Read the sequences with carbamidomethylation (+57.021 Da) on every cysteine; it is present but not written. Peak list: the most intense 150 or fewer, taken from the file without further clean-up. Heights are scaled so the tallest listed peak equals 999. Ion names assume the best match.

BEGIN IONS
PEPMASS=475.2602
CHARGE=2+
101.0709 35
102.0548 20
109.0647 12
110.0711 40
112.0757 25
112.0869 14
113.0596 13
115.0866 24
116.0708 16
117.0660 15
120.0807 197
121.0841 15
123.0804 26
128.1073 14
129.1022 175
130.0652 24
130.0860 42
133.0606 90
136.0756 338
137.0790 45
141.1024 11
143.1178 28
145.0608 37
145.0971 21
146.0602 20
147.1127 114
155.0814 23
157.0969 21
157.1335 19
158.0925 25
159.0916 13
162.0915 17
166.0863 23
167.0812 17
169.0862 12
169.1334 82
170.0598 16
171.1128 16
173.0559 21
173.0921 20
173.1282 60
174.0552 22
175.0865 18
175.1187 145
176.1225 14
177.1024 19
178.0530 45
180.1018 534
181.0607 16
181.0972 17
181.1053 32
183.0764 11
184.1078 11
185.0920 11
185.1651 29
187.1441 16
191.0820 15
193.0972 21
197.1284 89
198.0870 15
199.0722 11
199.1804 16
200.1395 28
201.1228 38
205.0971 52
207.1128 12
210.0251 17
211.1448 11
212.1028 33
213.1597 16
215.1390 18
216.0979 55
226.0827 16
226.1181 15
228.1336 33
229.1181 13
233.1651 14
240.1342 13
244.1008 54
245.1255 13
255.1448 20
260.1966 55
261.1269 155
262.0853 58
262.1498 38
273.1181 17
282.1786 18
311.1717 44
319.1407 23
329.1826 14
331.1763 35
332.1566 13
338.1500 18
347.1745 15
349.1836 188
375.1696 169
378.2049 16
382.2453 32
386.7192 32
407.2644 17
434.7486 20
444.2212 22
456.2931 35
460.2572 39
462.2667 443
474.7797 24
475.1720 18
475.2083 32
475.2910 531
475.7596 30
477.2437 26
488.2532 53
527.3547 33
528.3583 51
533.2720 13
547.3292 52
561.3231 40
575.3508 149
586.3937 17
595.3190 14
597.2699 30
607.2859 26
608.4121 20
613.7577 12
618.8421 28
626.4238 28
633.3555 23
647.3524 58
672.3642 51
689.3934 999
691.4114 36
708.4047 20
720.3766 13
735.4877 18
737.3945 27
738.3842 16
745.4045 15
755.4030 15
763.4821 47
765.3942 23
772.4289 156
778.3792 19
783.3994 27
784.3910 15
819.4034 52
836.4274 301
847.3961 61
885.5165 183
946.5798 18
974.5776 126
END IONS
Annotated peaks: 175.1187 = y1+ +R | 262.1498 = y2+ +S | 349.1836 = y3+ +S | 462.2667 = y4+ +L | 575.3508 = y5+ +I | 689.3934 = y6+ +N | 836.4274 = y7+ +M[Oxidation] | 261.1269 = b2+ +IM[Oxidation] | 375.1696 = b3+ +N | 488.2532 = b4+ +I | 158.0925 = y1-NH3+ | 245.1255 = y2-NH3+ | 331.1763 = y3-H2O+ | 332.1566 = y3-NH3+ | 672.3642 = y6-NH3+ | 772.4289 = y7-CH4SO+ | 819.4034 = y7-NH3+ | 197.1284 = b2-CH4SO+ | 311.1717 = b3-CH4SO+ | 347.1745 = a3+ | 460.2572 = a4+ | 112.0869 = immonium R-NH3 | 176.1225 = y1+ isotope
Shortlist:
1. IM[Oxidation]NILSSR (99%)
Elemental formula: C39H72N12O13S | Calculated monoisotopic mass: 948.5063 Da | Error: -0.4 ppm | Intensity explained: 38%

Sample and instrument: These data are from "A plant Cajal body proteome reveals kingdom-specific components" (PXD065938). This sample is of Nicotiana benthamiana origin. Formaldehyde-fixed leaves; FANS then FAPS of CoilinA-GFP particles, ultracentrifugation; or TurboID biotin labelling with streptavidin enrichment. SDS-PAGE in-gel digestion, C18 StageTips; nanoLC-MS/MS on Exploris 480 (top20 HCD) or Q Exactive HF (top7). Recorded for this sample: material: leaf nuclear fractions and isolated Cajal bodies; extract: fluorescence-activated sorted nuclei and particles, crosslink reversed; method: label-free, Orbitrap Exploris 480, top20 HCD; pooled peak list. enzyme=trypsin. The peak lists were processed by MaxQuant, which moves fragments of known charge to their 1+ m/z.